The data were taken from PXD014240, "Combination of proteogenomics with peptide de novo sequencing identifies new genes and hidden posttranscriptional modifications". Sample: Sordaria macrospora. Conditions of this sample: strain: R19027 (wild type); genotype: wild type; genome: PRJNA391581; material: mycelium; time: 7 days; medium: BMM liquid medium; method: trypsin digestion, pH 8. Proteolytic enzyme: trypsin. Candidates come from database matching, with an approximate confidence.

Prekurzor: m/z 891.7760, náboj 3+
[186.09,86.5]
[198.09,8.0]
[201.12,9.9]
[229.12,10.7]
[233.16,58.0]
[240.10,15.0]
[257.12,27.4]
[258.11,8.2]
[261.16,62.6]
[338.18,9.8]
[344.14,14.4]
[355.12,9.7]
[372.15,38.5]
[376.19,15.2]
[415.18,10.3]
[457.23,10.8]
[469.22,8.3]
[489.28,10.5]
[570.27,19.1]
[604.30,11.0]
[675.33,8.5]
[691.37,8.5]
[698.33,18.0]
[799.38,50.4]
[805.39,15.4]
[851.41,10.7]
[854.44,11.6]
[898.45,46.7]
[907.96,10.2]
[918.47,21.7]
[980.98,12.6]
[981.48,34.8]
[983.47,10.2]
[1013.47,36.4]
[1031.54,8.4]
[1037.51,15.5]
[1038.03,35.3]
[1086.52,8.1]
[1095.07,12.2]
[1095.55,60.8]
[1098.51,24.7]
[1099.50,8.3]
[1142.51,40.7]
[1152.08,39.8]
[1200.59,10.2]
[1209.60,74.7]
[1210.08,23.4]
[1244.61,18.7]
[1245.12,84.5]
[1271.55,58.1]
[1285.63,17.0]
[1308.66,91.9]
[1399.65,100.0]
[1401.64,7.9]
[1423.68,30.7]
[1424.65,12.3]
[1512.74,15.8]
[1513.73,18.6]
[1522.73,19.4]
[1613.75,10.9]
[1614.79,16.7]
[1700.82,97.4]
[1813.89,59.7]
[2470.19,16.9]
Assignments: {"y2": 338.18, "y3": 469.22, "y4": 570.27, "y5": 698.33, "y6": 799.38, "y7": 898.45, "y8": 1013.47, "y9": 1142.51, "y10": 1271.55, "y11": 1399.65, "y12": 1512.74, "y14": 1700.82, "y15": 1813.89, "y16++": 980.98, "y17++": 1037.51, "y21++": 1244.61, "b2": 186.09, "b3": 257.12, "b4": 372.15, "y18-NH3++": 1086.52, "y20-NH3++": 1200.59, "y21-H2O": 2470.19, "b3-NH3": 240.10, "b4-NH3": 355.12, "int. LS": 201.12, "int. DI": 229.12, "int. LF-CO": 233.16, "int. AAD": 258.11, "int. LF": 261.16, "int. DID": 344.14, "int. DLF": 376.19, "int. ADID": 415.18, "int. DIDL": 457.23}
Ranked matches:
1. NAADIDLFLSTLKEEDVTQTMYR	0.99
PTMs: none | Molecular formula: C116H185N29O41S | Error: +2.2 ppm | Explained intensity: 57% | Protein match: Elongator complex protein 1 (SMACR_06237, A0A8S8ZUJ7) | Taxon: Sordaria macrospora | Order not fixed by the main ion series: N1-A2, I5-D6, S10-T11, Y22-R23